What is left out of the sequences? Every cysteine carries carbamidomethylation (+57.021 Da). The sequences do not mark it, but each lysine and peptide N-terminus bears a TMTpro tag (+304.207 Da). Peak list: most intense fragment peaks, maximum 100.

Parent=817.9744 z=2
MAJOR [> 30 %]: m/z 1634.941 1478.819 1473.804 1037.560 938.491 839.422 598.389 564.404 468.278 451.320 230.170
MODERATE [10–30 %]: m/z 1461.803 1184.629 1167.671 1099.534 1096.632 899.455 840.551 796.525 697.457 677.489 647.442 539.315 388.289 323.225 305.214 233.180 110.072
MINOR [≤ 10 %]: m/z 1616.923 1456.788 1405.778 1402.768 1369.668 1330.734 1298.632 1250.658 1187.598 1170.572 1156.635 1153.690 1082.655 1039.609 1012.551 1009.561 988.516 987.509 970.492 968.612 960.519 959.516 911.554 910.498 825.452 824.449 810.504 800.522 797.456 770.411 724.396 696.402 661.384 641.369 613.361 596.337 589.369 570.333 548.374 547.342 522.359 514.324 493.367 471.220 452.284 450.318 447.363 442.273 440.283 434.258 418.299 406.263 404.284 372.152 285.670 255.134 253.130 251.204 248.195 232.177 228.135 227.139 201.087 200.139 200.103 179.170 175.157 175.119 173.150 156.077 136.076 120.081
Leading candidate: YAGQDVVFK (0.99)
Modifications: only the fixed ones; Chemical formula: C64[13C]14H121N13[15N]4O20; Calculated monoisotopic mass: 1633.9325 Da; Explained intensity: 49%; Backbone bonds with an ion: 8 of 8; Species: Python bivittatus; Observed mass: 1633.934 Da; Residues the ladder does not order: none
Marked peaks: {"y1": 451.32, "y2": 598.39, "y3": 697.46, "y4": 796.53, "y5": 911.55, "y6": 1039.61, "y7": 1096.63, "y8": 1167.67, "b1": 468.28, "b2": 539.32, "b3": 596.34, "b4": 724.40, "b5": 839.42, "b6": 938.49, "b7": 1037.56, "b8": 1184.63, "a1": 440.28, "a4": 696.40, "a6": 910.50, "a7": 1009.56, "a8": 1156.64, "prec": 1634.94, "int AGQD": 372.15, "imm(F)": 120.08, "imm(Y)": 136.08, "whole tag": 305.21}

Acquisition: Derived from Python bivittatus. Sample details: material: heart ventricle tissue; mixed: pooled feeding timepoints (TMT multiplex). enzyme=trypsin. Instrument: Q Exactive HF-X. These are deconvoluted peaks, so an ion of higher charge, the precursor included, can appear at its 1+ m/z.